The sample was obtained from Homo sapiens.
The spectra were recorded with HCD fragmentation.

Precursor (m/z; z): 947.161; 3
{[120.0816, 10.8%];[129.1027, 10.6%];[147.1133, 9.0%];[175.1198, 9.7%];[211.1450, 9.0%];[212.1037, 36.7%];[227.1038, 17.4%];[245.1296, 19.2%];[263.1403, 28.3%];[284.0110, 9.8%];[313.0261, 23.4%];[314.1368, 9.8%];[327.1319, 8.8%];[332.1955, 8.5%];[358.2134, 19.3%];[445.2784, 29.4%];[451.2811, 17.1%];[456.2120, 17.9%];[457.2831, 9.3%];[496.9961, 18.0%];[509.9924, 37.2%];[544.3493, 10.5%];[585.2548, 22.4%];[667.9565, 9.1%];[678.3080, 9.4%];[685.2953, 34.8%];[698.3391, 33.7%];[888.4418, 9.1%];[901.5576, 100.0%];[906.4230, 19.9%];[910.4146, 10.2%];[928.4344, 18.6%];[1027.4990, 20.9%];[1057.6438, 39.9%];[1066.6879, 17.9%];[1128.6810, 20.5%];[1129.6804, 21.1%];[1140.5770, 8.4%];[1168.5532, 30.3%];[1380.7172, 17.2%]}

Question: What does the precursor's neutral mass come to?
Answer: M = (m/z − 1.00728) × 3 = 2838.461 Da.

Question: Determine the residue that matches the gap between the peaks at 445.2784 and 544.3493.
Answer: The residue matching the gap of 99.0709 is valine (V), residue mass 99.0684.

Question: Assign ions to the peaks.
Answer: imm. F = 120.0816, y1-H2O+ = 129.1027, y1+ = 147.1133, int PN = 212.1037, b2+ = 227.1038, int PF = 245.1296, b3+ = 314.1368, int NDP = 327.1319, y3+ = 332.1955, int PFL = 358.2134, y4+ = 445.2784, y8++ = 451.2811, b5+ = 456.2120, int VPFL = 457.2831, y5+ = 544.3493, b6+ = 585.2548, b7+ = 698.3391, y8+ = 901.5576, b9-H2O+ = 910.4146, b9+ = 928.4344, b10+ = 1027.4990, y10+ = 1057.6438, y11+ = 1128.6810, y11+ M+1 = 1129.6804, b11+ = 1140.5770

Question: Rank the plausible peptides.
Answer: PESAAELTEVLNDPNMAGVPFLVLANK
Assignment confidence: 99%

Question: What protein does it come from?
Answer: ADP-ribosylation factor-like protein 11 (ARL11, Q969Q4), residues 97 to 123.

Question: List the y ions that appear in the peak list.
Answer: y1, y3, y4, y5, y8, y10 and y11.

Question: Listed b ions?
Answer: b2, b3, b5, b6, b7, b9, b10 and b11.

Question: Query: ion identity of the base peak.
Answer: Identity of m/z 901.5576: y8+ - the last 8 residues (PFLVLANK), charge 1+.